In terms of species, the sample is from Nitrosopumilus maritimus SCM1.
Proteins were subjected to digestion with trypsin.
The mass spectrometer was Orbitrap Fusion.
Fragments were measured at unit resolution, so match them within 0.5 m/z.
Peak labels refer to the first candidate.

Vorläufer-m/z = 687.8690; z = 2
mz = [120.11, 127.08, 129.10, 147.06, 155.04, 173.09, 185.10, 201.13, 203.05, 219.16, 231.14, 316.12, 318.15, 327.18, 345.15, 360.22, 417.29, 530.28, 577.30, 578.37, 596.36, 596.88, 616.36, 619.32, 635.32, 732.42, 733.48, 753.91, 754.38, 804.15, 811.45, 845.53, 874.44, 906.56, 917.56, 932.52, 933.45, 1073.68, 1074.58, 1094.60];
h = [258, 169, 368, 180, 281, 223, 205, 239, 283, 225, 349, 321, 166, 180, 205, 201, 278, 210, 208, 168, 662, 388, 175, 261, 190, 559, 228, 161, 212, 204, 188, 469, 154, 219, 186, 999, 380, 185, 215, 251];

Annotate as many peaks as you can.
- 147.06: y1 +K
- 619.32: y6
- 732.42: y7 +L
- 845.53: y8 +I
- 1073.68: y10 +DL
- 155.04: b2 +GP
- 417.29: b4 +FD
- 530.28: b5 +L
- 129.10: y1-H2O
- 201.13: y2-NH3
- 127.08: a2
- 120.11: immonium F
- 733.48: y7 isotope

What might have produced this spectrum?
1) GPFDLILTNGEAK, probability 99%

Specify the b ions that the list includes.
b2, b4 and b5.

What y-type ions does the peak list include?
y1, y6, y7, y8 and y10.

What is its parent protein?
DUF3426 domain-containing protein (Nmar_1186, A9A5S7), residues 86 to 98.

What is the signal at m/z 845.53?
m/z 845.53: y8, the last 8 residues (ILTNGEAK), charge 1+.